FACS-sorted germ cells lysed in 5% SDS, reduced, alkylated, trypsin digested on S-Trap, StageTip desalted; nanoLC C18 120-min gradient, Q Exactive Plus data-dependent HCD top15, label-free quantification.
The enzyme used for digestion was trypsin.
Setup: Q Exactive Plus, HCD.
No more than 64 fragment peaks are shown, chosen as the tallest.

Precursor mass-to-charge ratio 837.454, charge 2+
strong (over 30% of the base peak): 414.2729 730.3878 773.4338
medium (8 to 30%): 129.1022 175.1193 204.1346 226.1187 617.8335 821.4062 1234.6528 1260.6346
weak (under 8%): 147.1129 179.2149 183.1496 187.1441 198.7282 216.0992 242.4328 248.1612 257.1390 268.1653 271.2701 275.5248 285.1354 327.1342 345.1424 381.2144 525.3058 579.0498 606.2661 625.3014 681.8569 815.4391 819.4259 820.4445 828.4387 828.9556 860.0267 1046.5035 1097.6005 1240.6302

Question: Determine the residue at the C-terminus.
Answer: Lysine, i.e. K.

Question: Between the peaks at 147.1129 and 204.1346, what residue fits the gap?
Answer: A gap of 57.0217 fits glycine (G), residue mass 57.0215.

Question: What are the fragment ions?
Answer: 129.1022 is y1-H2O; 147.1129 is y1; 187.1441 is a2; 204.1346 is y2; 268.1653 is int PLG; 414.2729 is y4; 525.3058 is y5-NH3; 606.2661 is int PQHDQ; 617.8335 is y11²⁺; 681.8569 is y12²⁺; 730.3878 is y13²⁺; 828.4387 is prec-H2O²⁺; 1097.6005 is y10; 1234.6528 is y11; 1260.6346 is b11

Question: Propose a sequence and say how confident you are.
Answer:
1. LTPQHDQIQAQPLGK | very high

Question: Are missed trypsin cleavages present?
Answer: No, none.